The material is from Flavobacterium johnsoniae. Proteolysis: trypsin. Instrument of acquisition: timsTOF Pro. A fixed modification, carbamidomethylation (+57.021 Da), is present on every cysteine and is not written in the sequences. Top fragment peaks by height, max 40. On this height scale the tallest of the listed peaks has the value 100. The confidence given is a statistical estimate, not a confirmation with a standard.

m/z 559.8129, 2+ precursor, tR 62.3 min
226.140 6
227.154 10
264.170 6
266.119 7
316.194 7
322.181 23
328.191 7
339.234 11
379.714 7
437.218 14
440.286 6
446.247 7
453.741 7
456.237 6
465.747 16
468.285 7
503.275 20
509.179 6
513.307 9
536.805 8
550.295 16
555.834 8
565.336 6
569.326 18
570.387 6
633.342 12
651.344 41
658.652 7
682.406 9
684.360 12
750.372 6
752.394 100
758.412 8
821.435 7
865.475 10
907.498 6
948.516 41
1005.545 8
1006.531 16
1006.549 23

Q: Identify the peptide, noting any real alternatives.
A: LVNELLDFR
Match confidence: 95%

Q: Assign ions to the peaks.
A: 437.22: y3, 453.74: y7²⁺, 456.24: b4, 503.28: y8²⁺, 550.30: y4, 569.33: b5, 682.41: b6, 1005.55: y8